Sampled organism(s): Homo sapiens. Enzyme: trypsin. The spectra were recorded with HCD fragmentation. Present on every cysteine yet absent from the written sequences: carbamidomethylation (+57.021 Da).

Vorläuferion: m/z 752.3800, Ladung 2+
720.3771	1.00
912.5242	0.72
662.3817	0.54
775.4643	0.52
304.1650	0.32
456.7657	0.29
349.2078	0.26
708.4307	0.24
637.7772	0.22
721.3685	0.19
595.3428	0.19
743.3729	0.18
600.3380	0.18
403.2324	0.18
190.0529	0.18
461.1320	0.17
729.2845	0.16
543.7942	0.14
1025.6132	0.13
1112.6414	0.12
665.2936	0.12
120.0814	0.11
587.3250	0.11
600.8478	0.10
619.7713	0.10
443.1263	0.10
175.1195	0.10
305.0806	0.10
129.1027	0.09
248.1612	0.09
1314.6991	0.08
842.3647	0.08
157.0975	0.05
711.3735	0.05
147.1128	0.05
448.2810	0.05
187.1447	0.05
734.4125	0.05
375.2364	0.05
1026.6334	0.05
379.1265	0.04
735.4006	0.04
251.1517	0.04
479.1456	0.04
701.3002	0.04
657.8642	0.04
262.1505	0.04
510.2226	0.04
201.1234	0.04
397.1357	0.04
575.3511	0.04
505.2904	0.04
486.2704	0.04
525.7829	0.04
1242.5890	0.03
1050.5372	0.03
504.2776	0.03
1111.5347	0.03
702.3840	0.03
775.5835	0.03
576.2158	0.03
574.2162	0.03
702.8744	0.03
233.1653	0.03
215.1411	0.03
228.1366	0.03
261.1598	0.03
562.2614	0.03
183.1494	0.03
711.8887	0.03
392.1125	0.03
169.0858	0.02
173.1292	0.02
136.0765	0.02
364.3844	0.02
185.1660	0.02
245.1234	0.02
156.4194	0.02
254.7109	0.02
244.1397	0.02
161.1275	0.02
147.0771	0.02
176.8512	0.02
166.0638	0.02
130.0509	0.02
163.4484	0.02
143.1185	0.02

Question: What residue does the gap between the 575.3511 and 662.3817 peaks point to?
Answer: Taking the difference yields 87.0306, in agreement with serine (S), residue mass 87.0320.

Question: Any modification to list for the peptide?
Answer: Yes, the peptide carries acetylation on the N-terminus and oxidation on M1.

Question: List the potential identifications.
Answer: [Acetyl]-M[Oxidation]DSSIHLSSLISR
P(correct): 0.99

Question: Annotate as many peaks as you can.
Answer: y1 = 175.1195 | y2 = 262.1505 | y3 = 375.2364 | y5 = 575.3511 | y6 = 662.3817 | y7 = 775.4643 | y8 = 912.5242 | y8++ = 456.7657 | y9 = 1025.6132 | y10 = 1112.6414 | y11++ = 600.3380 | y12 = 1314.6991 | b1 = 190.0529 | b2 = 305.0806 | b3 = 392.1125 | b4 = 479.1456 | b6 = 729.2845 | b7 = 842.3647 | b11 = 1242.5890 | y2-H2O = 244.1397 | y2-NH3 = 245.1234 | b4-H2O = 461.1320 | b5-H2O = 574.2162 | p-CH4SO++ = 720.3771 | p-H2O++ = 743.3729 | internal SI-CO = 173.1292 | internal SI = 201.1234 | internal IH = 251.1517

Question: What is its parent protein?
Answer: Cysteine-rich protein 2-binding protein (KAT14, Q9H8E8), residues 1 to 13.

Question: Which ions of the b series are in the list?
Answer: b1, b2, b3, b4, b6, b7 and b11.

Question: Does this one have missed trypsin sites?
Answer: Missed cleavages: none.